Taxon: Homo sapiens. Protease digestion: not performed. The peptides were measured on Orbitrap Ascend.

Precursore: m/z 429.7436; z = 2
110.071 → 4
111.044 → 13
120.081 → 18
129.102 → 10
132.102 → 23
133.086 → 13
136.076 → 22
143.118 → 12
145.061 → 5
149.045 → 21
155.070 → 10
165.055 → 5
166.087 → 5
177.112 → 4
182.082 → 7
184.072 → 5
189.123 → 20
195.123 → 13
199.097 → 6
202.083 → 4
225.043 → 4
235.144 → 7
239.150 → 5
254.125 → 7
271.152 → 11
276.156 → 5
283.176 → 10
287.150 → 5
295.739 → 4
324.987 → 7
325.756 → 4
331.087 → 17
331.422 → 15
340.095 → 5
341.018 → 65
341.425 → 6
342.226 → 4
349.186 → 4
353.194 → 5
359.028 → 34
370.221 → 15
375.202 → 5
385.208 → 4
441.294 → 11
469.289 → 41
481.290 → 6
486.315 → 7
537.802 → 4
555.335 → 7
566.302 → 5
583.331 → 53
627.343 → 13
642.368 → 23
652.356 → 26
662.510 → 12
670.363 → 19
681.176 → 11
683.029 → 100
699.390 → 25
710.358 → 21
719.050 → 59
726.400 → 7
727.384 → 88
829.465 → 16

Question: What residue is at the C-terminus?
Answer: L/I (leucine or isoleucine).

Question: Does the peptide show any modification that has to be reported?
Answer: Modifications to report: none.

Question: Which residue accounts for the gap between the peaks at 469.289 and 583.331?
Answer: Peak-to-peak difference 114.042; matches asparagine (N), residue mass 114.043.

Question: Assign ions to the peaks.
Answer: 132.102 is y1+ +L, 189.123 is y2+ +G, 276.156 is y3+ +S, 271.152 is b2+ +NR, 370.221 is b3+ +V, 469.289 is b4+ +V, 583.331 is b5+ +N, 670.363 is b6+ +S, 727.384 is b7+ +G, 254.125 is b2-NH3+, 353.194 is b3-NH3+, 566.302 is b5-NH3+, 652.356 is b6-H2O+, 710.358 is b7-NH3+, 342.226 is a3+, 441.294 is a4+, 555.335 is a5+, 642.368 is a6+, 699.390 is a7+

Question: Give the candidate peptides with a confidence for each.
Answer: NRVVNSGL (99%)

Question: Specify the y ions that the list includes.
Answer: y1, y2 and y3.

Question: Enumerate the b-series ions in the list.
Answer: b2, b3, b4, b5, b6 and b7.